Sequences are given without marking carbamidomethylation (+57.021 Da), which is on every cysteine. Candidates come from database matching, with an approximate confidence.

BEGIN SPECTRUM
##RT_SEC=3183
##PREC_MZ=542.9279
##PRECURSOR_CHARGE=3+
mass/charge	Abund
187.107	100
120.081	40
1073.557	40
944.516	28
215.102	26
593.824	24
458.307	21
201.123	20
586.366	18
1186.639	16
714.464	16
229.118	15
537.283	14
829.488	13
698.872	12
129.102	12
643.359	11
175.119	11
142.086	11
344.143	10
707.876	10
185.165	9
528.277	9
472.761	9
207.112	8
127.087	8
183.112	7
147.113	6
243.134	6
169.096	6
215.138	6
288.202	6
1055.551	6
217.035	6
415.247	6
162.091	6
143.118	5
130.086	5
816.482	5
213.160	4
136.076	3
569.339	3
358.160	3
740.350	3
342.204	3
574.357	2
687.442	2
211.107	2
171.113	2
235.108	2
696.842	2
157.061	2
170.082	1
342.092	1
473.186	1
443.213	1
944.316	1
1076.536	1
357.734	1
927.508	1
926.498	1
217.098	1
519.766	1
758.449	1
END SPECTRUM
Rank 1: FSSDNMEELKEAVK, 0.90
Formula: C69H111N17O26S
Mass error: +0.7 ppm
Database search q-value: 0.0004
Protein: Chorismate synthase (aroC, Q8DUW1)
Position in protein: 366-379
Taxon: Streptococcus mutans
Assignments: 120.081 immonium F, 129.102 y1-H2O, 130.086 y1-NH3, 147.113 y1, 207.112 a2, 217.098 b2-H2O, 235.108 b2, 574.357 y5, 687.442 y6, 696.842 y12 2+, 740.350 y13 2+, 816.482 y7, 927.508 y8-H2O
Probable co-eluting peptide: DVEVIEDDKQGIIR (3+), giving 175.119 y1, 215.102 b2, 288.202 y2, 344.143 b3, 443.213 b4, 458.307 y4, 586.366 y5, 714.464 y6, 829.488 y7, 944.516 y8, 1073.557 y9, 1186.639 y10

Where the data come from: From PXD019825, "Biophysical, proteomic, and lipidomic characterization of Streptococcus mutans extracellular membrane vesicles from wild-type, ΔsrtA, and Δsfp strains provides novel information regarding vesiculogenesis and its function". Species: Streptococcus mutans serotype C. Sample details: material: cytoplasmic membrane; medium: Terleckyj defined medium; genotype: sfp deletion. Digestion enzyme: trypsin. The experiment used Q Exactive HF as its mass spectrometer.